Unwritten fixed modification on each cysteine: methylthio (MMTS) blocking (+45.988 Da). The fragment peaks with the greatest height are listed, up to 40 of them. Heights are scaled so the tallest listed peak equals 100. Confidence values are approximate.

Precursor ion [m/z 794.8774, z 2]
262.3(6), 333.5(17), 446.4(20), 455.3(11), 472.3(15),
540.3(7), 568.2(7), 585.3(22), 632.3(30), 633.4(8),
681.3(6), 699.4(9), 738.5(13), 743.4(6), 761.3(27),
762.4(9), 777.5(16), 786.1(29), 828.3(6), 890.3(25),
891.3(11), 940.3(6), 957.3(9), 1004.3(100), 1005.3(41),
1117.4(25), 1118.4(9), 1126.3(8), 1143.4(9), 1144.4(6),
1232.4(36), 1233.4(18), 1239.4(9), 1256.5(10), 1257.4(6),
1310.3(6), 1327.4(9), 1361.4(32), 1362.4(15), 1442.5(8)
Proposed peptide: LNEDINEEWLADK
Estimated confidence: 0.99
Next best: none
Mods: none | Molecular formula: C69H105N17O26 | Calculated mass: 1587.7417 Da | Error: -0.9 ppm | Bonds covered: 12 of 12 | Protein match: NADH-ubiquinone oxidoreductase 75 kDa subunit, mitochondrial (BEMITA_LOCUS10417, A0A9P0AHB5) | Position in protein: 282-294 | Species: Bemisia tabaci | Stretches of unproven order: none
Assigned peaks:
* 1004.3 = y8
* 1005.3 = y8 13C
* 1232.4 = y10
* 1361.4 = y11
* 632.3 = y5
* 786.1 = prec-H2O++
* 761.3 = y6
* 1117.4 = y9
* 890.3 = y7
* 585.3 = b5
* 446.4 = y4
* 1233.4 = y10 13C
* 1362.4 = y11 13C
* 472.3 = b4
* 738.5 = y12++
* 455.3 = b4-NH3
* 891.3 = y7 13C
* 1256.5 = b10
* 1118.4 = y9 13C
* 957.3 = b8
* 1143.4 = b9
* 699.4 = b6
* 762.4 = y6 13C
* 1327.4 = b11
* 1239.4 = b10-NH3
* 633.4 = y5 13C
* 1126.3 = b9-NH3
* 1442.5 = b12
* 568.2 = b5-NH3
* 262.3 = y2
* 828.3 = b7
* 743.4 = y6-H2O
* 940.3 = b8-NH3
* 1257.4 = b10 13C
* 1144.4 = b9 13C
* 1310.3 = b11-NH3

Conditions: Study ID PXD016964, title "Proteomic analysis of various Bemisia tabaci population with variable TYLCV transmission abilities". Sample species: Bemisia tabaci. Sample conditions: material: whole adult insects; medium: cotton seedlings. Protease: trypsin. The experiment used LTQ Orbitrap Velos as its mass spectrometer. Fragments were measured at unit resolution, so match them within 0.5 m/z.